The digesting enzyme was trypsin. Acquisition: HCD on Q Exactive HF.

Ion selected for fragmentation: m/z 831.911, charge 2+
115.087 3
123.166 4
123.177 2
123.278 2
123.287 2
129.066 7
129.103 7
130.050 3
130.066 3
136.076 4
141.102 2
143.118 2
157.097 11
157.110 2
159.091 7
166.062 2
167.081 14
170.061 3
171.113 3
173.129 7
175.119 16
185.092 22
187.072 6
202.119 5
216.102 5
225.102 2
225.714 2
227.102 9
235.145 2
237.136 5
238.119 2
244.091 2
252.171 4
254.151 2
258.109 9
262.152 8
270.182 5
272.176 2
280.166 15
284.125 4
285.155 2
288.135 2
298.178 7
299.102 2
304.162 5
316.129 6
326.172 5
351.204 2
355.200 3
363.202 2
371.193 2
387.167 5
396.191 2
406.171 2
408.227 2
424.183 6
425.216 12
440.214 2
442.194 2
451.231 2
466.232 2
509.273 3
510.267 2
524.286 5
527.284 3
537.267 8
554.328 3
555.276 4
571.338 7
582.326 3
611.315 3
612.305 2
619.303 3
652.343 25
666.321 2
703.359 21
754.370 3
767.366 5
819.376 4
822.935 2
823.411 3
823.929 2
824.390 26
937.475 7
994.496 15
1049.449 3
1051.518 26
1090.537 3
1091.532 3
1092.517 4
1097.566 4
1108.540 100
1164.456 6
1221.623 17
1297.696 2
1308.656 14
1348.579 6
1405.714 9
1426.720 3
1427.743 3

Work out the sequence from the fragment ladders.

Since the precursor at m/z 831.911 has charge 2+, its neutral mass is 1661.807 Da.

The y series goes from the C-terminus, and its starting value is water plus a proton (19.018):
y1 175.119: +156.101 = R
y2 262.152: +87.033 = S
y3 425.216: +163.064 = Y
y4 524.286: +99.070 = V
y5 652.343: +128.057 = Q
y6 767.366: +115.023 = D
y7 824.390: +57.024 = G
y8 937.475: +113.085 = L/I
y9 994.496: +57.021 = G
y10 1051.518: +57.022 = G
y11 1108.540: +57.022 = G
y12 1221.623: +113.083 = L/I
y13 1308.656: +87.033 = S
y14 1405.714: +97.058 = P
Mass difference, last y ion to MH+: 257.10 = a gap that could be A + W, or C(+57.02) + P, or E + Q

b-ion series, N-terminus onward, starting at 1.007 (a proton):
b? 129.066: +128.059 = a gap that could be Q, or A + G
b? 258.109: +129.043 = E
b? 442.194: +184.085 = a gap that could be P + S
b? 555.276: +113.082 = L/I
b? 612.305: +57.029 = G

These singly charged ions give only part of the sequence: <gap 128.059>EPSLGGGLGDQVYSR. Any L could be I.

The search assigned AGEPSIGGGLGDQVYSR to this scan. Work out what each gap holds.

128.059 = AG (calculated 128.059)
Total: 1661.801 Da calculated, 1661.807 Da from the precursor.

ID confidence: confident
Peak identities: 1108.540 = y11 | 1051.518 = y10 | 824.390 = y7 | 652.343 = y5 | 185.092 = PS internal | 703.359 = y14^2 | 1221.623 = y12 | 175.119 = y1 | 280.166 = PSI-H2O internal | 994.496 = y9 | 1308.656 = y13 | 167.081 = PS-H2O internal | 425.216 = y3 | 157.097 = PS-CO internal | 258.109 = b3 | 1405.714 = y14 | 227.102 = EP internal | 262.152 = y2 | 537.267 = b6-H2O | 937.475 = y8 | 129.066 = b2 | 298.178 = PSI internal | 424.183 = b5-H2O | 187.072 = GE internal | 767.366 = y6 | 524.286 = y4 | 136.076 = immonium Y | 284.125 = GEP internal | 555.276 = b6 | 1091.532 = y11-H2O iso1 | 611.315 = y12^2 | 527.284 = a6 | 1090.537 = y11-H2O | 355.200 = PSIG internal | 171.113 = IG internal | 442.194 = b5 | 612.305 = b7 | 143.118 = IG-CO internal | 285.155 = IGGG internal | 244.091 = DQ internal | 157.110 = y1-H2O